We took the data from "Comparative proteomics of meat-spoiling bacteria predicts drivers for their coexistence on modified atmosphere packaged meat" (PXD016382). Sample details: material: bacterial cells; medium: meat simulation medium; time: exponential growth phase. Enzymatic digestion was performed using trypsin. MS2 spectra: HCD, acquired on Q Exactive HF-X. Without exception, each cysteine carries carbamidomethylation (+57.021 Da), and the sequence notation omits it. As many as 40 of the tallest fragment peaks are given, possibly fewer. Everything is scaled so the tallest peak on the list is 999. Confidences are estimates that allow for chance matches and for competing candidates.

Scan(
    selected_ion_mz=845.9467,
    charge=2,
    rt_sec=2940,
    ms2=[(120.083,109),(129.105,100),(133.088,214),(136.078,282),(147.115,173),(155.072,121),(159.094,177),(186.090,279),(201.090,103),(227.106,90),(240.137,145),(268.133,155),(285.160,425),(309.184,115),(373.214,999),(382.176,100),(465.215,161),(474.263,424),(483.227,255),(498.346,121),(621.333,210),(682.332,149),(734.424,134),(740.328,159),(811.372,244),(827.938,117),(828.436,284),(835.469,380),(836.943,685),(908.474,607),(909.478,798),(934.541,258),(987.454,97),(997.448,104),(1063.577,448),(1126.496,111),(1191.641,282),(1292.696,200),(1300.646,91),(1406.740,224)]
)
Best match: QGVNTQEVTLFTPEK, 0.99
Theoretical neutral mass: 1689.8574 Da; Share of listed intensity explained: 60%; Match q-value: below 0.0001
Explained peaks:
- y1, 147.12
- y3, 373.21
- y4, 474.26
- y5, 621.33
- y6, 734.42
- y7, 835.47
- y8, 934.54
- y9, 1063.58
- y10, 1191.64
- y11, 1292.70
- y12, 1406.74
- b2, 186.09
- b3, 285.16
- y1-H2O, 129.11
- b3-NH3, 268.13
- b4-NH3, 382.18
- b5-NH3, 483.23
- b7-NH3, 740.33
- parent-H2O²⁺, 836.94
- internal-PE, 227.11
- immonium F, 120.08